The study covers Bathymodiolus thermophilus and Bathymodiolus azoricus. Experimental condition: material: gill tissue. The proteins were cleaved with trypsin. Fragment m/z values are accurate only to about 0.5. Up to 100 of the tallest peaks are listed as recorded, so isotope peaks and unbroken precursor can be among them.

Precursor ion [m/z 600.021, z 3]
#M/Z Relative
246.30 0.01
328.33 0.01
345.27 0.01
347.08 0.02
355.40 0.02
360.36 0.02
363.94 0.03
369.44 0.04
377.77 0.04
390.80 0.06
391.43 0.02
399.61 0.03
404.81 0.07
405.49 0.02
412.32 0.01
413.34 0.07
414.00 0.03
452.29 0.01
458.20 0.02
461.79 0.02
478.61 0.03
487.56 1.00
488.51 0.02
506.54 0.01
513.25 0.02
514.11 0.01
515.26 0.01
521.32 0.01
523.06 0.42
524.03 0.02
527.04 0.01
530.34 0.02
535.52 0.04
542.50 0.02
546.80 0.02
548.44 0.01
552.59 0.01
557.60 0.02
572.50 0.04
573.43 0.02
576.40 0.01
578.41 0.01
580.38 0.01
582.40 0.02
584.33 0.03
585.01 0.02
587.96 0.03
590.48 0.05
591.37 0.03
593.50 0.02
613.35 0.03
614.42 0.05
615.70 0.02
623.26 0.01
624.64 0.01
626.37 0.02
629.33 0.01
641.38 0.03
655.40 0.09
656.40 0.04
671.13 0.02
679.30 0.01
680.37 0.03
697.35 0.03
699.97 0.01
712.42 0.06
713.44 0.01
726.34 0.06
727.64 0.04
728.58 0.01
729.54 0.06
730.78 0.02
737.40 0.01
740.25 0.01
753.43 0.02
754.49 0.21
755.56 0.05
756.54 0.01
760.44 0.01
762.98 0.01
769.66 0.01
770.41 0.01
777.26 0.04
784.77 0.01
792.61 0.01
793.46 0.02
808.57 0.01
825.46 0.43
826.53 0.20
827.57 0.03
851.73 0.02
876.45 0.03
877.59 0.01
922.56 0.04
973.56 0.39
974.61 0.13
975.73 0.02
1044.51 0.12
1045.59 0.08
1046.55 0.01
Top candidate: LKDANIVAPFDGVIVVK (confidence 99%)
Calculated mass: 1797.0400 Da; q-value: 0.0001; Measured neutral mass: 1797.041 Da; Stretches of unproven order: L1-I6, G12-K17
Ion assignments: y9^2 (487.56), b8 (825.46), y10^2 (523.06), y9 (973.56), b7 (754.49), y9 iso1 (974.61), y10 (1044.51), b6 (655.40), y10 iso1 (1045.59), b8^2 (413.34), y7 (729.54), y6 (614.42), b7 iso1 (755.56), y11^2 (572.50), b6 iso1 (656.40), b9 (922.56), b7^2 (377.77), y8 (876.45), y8 iso1 (877.59)